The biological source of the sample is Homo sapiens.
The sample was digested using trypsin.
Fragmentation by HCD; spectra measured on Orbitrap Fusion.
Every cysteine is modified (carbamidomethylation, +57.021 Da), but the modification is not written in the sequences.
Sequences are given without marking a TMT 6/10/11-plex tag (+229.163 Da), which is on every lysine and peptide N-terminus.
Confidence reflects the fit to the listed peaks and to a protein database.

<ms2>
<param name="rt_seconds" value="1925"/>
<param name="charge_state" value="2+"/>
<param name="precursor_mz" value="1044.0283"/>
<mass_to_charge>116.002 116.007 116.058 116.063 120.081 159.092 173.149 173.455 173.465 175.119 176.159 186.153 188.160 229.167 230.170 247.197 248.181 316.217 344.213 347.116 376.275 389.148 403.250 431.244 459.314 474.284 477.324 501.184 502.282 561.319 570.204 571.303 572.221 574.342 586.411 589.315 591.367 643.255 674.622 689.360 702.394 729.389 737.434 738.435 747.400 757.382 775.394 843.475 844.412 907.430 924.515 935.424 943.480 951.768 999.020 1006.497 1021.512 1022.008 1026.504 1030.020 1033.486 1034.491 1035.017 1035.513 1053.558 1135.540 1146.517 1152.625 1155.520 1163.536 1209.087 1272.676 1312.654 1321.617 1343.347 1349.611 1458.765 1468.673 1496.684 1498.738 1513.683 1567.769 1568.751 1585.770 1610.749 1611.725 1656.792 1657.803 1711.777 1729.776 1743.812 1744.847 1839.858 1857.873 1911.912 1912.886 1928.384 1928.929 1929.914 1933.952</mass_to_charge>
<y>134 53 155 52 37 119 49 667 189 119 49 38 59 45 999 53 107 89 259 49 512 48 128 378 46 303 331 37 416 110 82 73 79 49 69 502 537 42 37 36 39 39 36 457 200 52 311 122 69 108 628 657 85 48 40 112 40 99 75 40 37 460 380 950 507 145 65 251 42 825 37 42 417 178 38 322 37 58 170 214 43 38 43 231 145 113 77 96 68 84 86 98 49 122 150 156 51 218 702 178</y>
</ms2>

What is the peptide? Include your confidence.
NSASWCVEWFNTK (99%)

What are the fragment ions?
376.275 (y1), 477.324 (y2), 591.367 (y3), 738.435 (y4), 924.515 (y5), 1053.558 (y6), 1152.625 (y7), 1312.654 (y8), 1498.738 (y9), 1585.770 (y10), 1656.792 (y11), 344.213 (b1), 431.244 (b2), 502.282 (b3), 589.315 (b4), 775.394 (b5), 935.424 (b6), 1034.491 (b7), 1163.536 (b8), 1349.611 (b9), 1496.684 (b10), 1711.777 (b12), 459.314 (y2-H2O), 574.342 (y3-NH3), 1567.769 (y10-H2O), 1568.751 (y10-NH3), 571.303 (b4-H2O), 757.382 (b5-H2O), 1146.517 (b8-NH3), 316.217 (a1), 403.250 (a2), 474.284 (a3), 561.319 (a4), 747.400 (a5), 907.430 (a6), 1006.497 (a7), 1135.540 (a8), 1321.617 (a9), 1035.017 (prec-H2O²⁺), 1035.513 (prec-NH3²⁺), 347.116 (int WC), 389.148 (int CVE), 120.081 (immonium F), 159.092 (immonium W), 230.170 (intact tag), 1657.803 (y11 iso1)

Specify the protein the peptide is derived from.
E3 ubiquitin/ISG15 ligase TRIM25 (TRIM25, Q14258), residues 545 to 557.

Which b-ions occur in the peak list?
b1, b2, b3, b4, b5, b6, b7, b8, b9, b10 and b12.

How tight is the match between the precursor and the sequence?
The theoretical m/z is 1044.0247, which gives an error of +3.5 ppm.